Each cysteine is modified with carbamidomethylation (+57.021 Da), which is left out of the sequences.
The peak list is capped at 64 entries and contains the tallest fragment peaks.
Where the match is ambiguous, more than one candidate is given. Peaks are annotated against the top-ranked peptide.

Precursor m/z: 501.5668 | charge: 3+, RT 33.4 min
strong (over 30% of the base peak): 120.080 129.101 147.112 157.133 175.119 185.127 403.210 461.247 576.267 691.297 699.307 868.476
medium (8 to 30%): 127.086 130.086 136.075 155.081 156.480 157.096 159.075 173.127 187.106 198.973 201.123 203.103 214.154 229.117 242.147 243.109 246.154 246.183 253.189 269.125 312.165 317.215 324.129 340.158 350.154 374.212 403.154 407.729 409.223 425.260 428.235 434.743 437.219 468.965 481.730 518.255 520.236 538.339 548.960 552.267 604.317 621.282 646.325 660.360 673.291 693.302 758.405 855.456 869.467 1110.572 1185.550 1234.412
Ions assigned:
175.119: y1
246.154: y2
374.212: y3
461.247: y4
576.267: y5
691.297: y6
324.129: b3
437.219: b4
699.307: b6
350.154: b6^2+
673.291: y6-H2O
159.075: a2
120.080: F immonium
Sequence: ADHIFDLDDSQAR (secure, 99%)
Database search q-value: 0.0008
From protein: Mitogen-activated protein kinase pmk-3 (pmk-3, O44514)
Location: 431-443
Species: Caenorhabditis elegans

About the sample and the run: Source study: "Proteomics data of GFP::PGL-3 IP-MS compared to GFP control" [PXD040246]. Organism of origin: Caenorhabditis elegans. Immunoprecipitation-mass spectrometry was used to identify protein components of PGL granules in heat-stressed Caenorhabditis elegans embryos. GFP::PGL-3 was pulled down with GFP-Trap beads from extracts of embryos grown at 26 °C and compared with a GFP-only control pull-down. Sample details: material: embryos; treatment: heat stress (26 °C); extract: GFP-Trap immunoprecipitation. The protein sample was treated with trypsin for digestion. The instrument in this experiment was Orbitrap Exploris 480; ions were fragmented by HCD.